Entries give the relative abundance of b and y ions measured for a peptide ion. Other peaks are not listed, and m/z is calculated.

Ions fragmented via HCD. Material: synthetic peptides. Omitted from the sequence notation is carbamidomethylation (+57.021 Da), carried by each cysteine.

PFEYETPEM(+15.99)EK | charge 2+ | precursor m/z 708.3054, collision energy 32
147.11/0.18 (y1)
245.13/1.00 (b2)
276.16/0.10 (y2)
374.17/0.75 (b3)
423.19/0.22 (y3)
537.23/0.12 (b4)
586.24/0.01 (y9(2+))
649.29/0.78 (y5)
666.28/0.10 (b5)
750.33/0.29 (y6)
767.32/0.06 (b6)
879.38/0.27 (y7)
1042.44/0.43 (y8)
1171.48/0.31 (y9)
1318.55/0.09 (y10)

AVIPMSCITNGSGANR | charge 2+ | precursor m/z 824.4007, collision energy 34
171.11/0.35 (b2)
175.12/0.29 (y1)
284.20/0.07 (b3)
289.16/0.04 (y2)
360.20/0.02 (y3)
381.25/0.03 (b4)
417.22/0.06 (y4)
504.25/0.06 (y5)
561.27/0.16 (y6)
568.76/0.02 (y11(2+))
675.32/0.22 (y7)
682.81/0.32 (y13(2+))
739.35/0.03 (y14(2+))
759.35/0.06 (b7)
776.36/0.56 (y8)
872.44/0.03 (b8)
889.45/0.24 (y9)
1049.48/0.24 (y10)
1136.51/0.68 (y11)
1267.55/0.20 (y12)
1364.60/1.00 (y13)
1477.69/0.03 (y14)

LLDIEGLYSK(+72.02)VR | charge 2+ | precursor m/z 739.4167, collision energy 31
175.12/0.25 (y1)
227.18/0.46 (b2)
274.19/0.08 (y2)
342.20/1.00 (b3)
455.29/0.05 (b4)
474.30/0.07 (y3)
561.34/0.30 (y4)
641.35/0.09 (b6)
724.40/0.49 (y5)
837.48/0.18 (y6)
894.50/0.99 (y7)
1023.55/0.87 (y8)
1136.63/0.23 (y9)
1251.66/0.63 (y10)
1364.74/0.03 (y11)

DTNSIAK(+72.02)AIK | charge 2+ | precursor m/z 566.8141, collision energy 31
147.11/0.70 (y1)
217.08/0.47 (b2)
260.20/0.16 (y2)
331.12/0.08 (b3)
331.23/0.26 (y3)
418.16/0.09 (b4)
493.76/0.05 (b9(2+))
531.24/0.07 (b5)
531.35/0.32 (y4)
602.28/0.01 (b6)
602.39/1.00 (y5)
715.47/0.38 (y6)
802.50/0.38 (y7)
916.55/0.30 (y8)
986.52/0.03 (b9)

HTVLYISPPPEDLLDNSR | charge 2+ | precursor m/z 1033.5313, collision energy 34
175.12/0.79 (y1)
239.11/0.73 (b2)
338.18/0.33 (b3)
376.19/0.60 (y3)
451.27/0.38 (b4)
614.33/0.30 (b5)
717.39/0.45 (y6)
727.41/0.12 (b6)
832.42/0.09 (y7)
1058.51/0.11 (y9)
1155.56/0.24 (y10)
1252.62/1.00 (y11)
1339.65/0.65 (y12)
1452.73/0.34 (y13)
1615.80/0.18 (y14)
1728.88/0.10 (y15)

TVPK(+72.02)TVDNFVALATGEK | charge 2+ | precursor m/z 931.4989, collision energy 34
147.11/0.19 (y1)
201.12/0.18 (b2)
276.16/0.05 (y2)
298.18/1.00 (b3)
333.18/0.26 (y3)
434.22/0.41 (y4)
498.29/0.15 (b4)
505.26/0.45 (y5)
618.35/0.28 (y6)
689.38/0.51 (y7)
782.91/0.05 (y14(2+))
788.45/0.30 (y8)
813.44/0.04 (b7)
831.44/0.86 (y15(2+))
935.52/0.21 (y9)
1049.56/0.31 (y10)
1164.59/0.51 (y11)
1263.66/0.41 (y12)
1364.71/0.97 (y13)
1564.82/0.13 (y14)
1661.87/0.17 (y15)

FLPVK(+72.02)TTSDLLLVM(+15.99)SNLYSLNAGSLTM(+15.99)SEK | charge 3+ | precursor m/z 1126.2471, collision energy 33
147.11/0.37 (y1)
261.16/0.21 (b2)
363.19/0.46 (y3)
510.22/0.36 (y4)
587.82/0.20 (b10(2+))
611.27/0.40 (y5)
644.36/0.33 (b11(2+))
657.40/0.24 (b5)
724.35/0.39 (y6)
811.39/0.36 (y7)
868.41/0.75 (y8)
939.43/0.46 (y17(2+))
939.45/0.46 (y9)
1053.49/1.00 (y10)
1061.55/0.22 (b9)
1166.57/0.44 (y11)
1174.64/0.36 (b10)
1253.60/0.67 (y12)
1287.72/0.33 (b11)
1416.67/0.81 (y13)